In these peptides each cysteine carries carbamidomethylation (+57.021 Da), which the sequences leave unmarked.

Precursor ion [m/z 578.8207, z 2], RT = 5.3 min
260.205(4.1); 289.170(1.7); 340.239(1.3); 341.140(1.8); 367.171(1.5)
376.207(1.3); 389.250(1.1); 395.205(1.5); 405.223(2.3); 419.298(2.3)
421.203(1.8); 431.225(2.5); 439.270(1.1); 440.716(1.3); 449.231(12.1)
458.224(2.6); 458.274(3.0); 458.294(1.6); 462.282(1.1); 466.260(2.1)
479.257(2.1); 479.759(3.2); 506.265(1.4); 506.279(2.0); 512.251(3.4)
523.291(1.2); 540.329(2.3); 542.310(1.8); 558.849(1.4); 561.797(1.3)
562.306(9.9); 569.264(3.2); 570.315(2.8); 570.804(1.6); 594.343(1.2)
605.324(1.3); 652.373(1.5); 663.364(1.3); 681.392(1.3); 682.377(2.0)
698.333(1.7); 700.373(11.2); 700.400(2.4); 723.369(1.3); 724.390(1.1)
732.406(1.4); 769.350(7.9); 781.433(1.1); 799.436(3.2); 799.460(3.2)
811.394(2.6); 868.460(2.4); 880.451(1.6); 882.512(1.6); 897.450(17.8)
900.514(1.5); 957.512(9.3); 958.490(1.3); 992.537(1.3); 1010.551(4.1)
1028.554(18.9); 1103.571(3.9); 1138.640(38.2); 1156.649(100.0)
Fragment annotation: [(260.205, "y2"), (389.250, "y3"), (439.270, "b5-H2O"), (440.716, "b9-NH3++"), (449.231, "b9++"), (458.274, "y4-H2O"), (479.257, "y9++"), (506.265, "y10-NH3++"), (570.315, "parent-NH3++"), (594.343, "b6"), (663.364, "b7-H2O"), (700.373, "y6"), (781.433, "y7-H2O"), (799.436, "y7"), (897.450, "b9"), (957.512, "y9"), (992.537, "b10-H2O"), (1010.551, "b10"), (1028.554, "y10"), (1156.649, "parent")]
Candidate sequences:
#1 KAGTVHSSELK, 99%
Molecular formula: C49H85N15O17; Bond coverage: 8 of 10; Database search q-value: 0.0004; Measured neutral mass: 1155.627 Da; Order not fixed by the main ion series: G3-T4

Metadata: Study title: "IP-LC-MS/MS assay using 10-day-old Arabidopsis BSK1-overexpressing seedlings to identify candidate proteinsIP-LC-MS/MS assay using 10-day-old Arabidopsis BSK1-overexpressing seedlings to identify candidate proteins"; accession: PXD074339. Species: Arabidopsis thaliana. The digest was prepared with trypsin. Spectra were acquired by CID fragmentation; the instrument was timsTOF Pro.